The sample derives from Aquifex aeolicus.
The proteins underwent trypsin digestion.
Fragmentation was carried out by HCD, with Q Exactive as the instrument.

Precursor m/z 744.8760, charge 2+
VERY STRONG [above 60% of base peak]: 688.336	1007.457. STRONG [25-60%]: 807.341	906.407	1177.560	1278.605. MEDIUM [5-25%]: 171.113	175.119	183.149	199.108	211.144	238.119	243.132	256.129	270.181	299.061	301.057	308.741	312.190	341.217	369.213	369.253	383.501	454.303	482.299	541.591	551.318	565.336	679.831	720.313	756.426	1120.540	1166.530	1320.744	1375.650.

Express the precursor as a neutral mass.
1487.737 Da, calculated as (m/z − 1.00728) × 2.

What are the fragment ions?
175.12: y1 | 720.31: y5 | 807.34: y6 | 906.41: y7 | 1007.46: y8 | 1120.54: y9 | 1177.56: y10 | 1278.61: y11 | 1375.65: y12 | 688.34: y12 2+ | 211.14: b2 | 312.19: b3 | 369.21: b4 | 482.30: b5 | 565.34: b6-H2O | 183.15: a2 | 341.22: a4 | 454.30: a5 | 171.11: GI internal | 199.11: PT internal | 238.12: PTG-H2O internal | 256.13: PTG internal

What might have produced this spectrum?
IPTGITVSC[Carbamidomethyl]QQER
Match probability: 99%

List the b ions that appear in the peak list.
b2, b3, b4 and b5.

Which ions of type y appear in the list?
y1, y5, y6, y7, y8, y9, y10, y11 and y12.